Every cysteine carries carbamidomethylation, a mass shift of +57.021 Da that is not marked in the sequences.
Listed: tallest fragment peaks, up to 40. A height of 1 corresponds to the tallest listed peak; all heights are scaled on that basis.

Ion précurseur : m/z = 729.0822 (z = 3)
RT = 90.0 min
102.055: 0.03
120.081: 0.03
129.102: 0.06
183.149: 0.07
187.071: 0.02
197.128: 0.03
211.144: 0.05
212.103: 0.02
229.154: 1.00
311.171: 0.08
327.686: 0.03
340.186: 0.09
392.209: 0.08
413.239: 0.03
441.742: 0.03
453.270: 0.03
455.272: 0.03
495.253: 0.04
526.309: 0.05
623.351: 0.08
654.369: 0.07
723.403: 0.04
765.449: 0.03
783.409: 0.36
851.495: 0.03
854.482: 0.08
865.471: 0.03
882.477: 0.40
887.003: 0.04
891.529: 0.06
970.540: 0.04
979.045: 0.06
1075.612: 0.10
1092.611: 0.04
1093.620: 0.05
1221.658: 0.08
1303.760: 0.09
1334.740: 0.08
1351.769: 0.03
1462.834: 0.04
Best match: NRIAAQEVPIEIKPVNPSPL (99%)
Mods: none; Matched intensity: 88%; Protein: Acyl-coenzyme A thioesterase 8 (ACOT8, O14734); Organism: Homo sapiens
Explained peaks: 229.154 -> y2; 413.239 -> y4; 723.403 -> y7; 851.495 -> y8; 1093.620 -> y10; 1303.760 -> y12; 455.272 -> b4; 526.309 -> b5; 654.369 -> b6; 327.686 -> b6^2+; 783.409 -> b7; 392.209 -> b7^2+; 882.477 -> b8; 441.742 -> b8^2+; 1092.611 -> b10; 1221.658 -> b11; 1334.740 -> b12; 1462.834 -> b13; 887.003 -> b16^2+; 979.045 -> b18^2+; 211.144 -> y2-H2O; 1075.612 -> y10-H2O; 970.540 -> b18-NH3^2+; 854.482 -> a8; 197.128 -> int VP; 212.103 -> int NP; 311.171 -> int PVN; 340.186 -> int PIE; 453.270 -> int PIEI; 495.253 -> int PVNPS; 102.055 -> immonium E

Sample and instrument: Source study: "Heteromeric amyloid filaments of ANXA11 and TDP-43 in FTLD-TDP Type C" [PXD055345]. The sample is from Homo sapiens. The sample: material: prefrontal cortex, sarkosyl-insoluble filament extract; clinical group: FTLD-TDP type C; extract: sarkosyl-insoluble, chymotrypsin digest; fraction: 1. Cleavage enzyme: chymotrypsin. Fragmentation was carried out by HCD, with Q Exactive Plus as the instrument.